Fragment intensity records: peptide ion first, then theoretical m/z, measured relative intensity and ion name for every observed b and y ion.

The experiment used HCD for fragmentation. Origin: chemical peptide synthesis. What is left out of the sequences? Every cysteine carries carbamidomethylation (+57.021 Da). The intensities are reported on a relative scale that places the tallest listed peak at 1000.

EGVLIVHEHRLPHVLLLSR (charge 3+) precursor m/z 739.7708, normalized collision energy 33
(175.119 196) <y1>
(187.071 221) <b2>
(286.140 446) <b3>
(399.224 219) <b4>
(419.269 39) <y7(2+)>
(467.795 47) <y8(2+)>
(512.308 89) <b5>
(601.403 123) <y5>
(602.388 107) <y10(2+)>
(670.917 417) <y11(2+)>
(700.472 66) <y6>
(735.439 277) <y12(2+)>
(759.420 54) <b13(2+)>
(803.968 785) <y13(2+)>
(853.502 1000) <y14(2+)>
(877.478 64) <b8>
(910.044 477) <y15(2+)>
(934.583 140) <y8>
(966.586 337) <y16(2+)>

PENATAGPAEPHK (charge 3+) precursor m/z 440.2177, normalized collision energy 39
(147.113 182) <y1>
(227.103 311) <b2>
(284.172 346) <y2>
(339.682 298) <y6(2+)>
(341.146 583) <b3>
(368.193 84) <y7(2+)>
(381.224 1000) <y3>
(412.183 227) <b4>
(510.267 123) <y4>
(513.230 130) <b5>
(581.304 382) <y5>
(641.289 85) <b7>
(678.357 208) <y6>
(735.378 155) <y7>
(806.416 81) <y8>
(809.379 40) <b9>
(907.463 39) <y9>

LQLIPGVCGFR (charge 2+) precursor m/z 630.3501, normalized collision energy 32
(175.119 22) <y1>
(242.150 601) <b2>
(355.234 426) <b3>
(379.209 11) <y3>
(396.695 62) <y7(2+)>
(453.237 6) <y8(2+)>
(468.318 16) <b4>
(539.240 13) <y4>
(638.308 6) <y5>
(695.329 20) <y6>
(792.382 1000) <y7>
(905.466 107) <y8>
(1018.550 191) <y9>
(1146.609 3) <y10>